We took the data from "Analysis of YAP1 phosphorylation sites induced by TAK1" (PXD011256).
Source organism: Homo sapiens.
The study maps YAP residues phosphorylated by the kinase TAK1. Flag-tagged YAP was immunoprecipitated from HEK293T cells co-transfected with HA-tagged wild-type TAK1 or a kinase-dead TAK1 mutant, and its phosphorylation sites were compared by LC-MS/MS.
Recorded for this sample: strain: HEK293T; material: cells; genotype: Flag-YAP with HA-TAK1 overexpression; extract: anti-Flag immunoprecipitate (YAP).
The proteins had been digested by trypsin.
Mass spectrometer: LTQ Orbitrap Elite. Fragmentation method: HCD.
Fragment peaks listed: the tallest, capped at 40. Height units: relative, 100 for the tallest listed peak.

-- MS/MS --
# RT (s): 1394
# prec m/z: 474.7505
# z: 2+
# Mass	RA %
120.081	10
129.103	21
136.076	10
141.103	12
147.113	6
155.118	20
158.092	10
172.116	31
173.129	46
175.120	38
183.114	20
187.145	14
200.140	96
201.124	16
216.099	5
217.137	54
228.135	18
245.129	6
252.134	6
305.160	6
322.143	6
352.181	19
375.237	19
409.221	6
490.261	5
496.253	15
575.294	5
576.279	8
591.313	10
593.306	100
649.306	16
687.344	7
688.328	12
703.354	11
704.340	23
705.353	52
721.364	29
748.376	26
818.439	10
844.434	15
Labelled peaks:
120.081 imm. F
158.092 y1-NH3+
175.120 y1+
200.140 a2+
228.135 b2+
305.160 y2-NH3+
322.143 int(SSF)
352.181 y6-H2O++
409.221 y3+
496.253 y4+
575.294 y5-H2O+
576.279 y5-NH3+
593.306 y5+
703.354 y6-H2O+
704.340 y6-NH3+
721.364 y6+
Best candidate: NIQPSSFR
Posterior probability: 99%
Other contenders: none close
Modified residues: none; Chemical formula: C41H65N13O13; Calculated monoisotopic mass: 947.4825 Da; Backbone bonds with an ion: 5 of 7; Protein: ATPase family gene 2 protein homolog B (AFG2B, Q9BVQ7); Location: 443-450; Precursor neutral mass: 947.486 Da